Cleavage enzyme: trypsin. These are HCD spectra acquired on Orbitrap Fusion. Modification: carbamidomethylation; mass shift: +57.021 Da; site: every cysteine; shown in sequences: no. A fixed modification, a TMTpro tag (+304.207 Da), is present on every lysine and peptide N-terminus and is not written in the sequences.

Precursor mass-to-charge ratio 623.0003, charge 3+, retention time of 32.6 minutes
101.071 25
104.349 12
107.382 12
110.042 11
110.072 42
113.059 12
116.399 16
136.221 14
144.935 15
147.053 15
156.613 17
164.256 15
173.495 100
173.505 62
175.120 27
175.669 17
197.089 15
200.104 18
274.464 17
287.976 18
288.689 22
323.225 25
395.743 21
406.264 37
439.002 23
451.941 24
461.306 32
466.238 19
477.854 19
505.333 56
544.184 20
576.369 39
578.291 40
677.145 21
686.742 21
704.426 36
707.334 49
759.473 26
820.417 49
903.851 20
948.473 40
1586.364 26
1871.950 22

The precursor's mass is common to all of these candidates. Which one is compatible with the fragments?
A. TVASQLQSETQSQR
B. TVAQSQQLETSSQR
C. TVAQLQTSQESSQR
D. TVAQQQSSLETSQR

B fits best. b and y ions matched to peaks: 4 for A, 9 for B, 5 for C and 6 for D.

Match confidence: near certain
Labelled peaks: y1 (175.120); y5 (578.291); y6 (707.334); y7 (820.417); y8 (948.473); b1 (406.264); b2 (505.333); b3 (576.369); b4 (704.426); Imm-Q (101.071)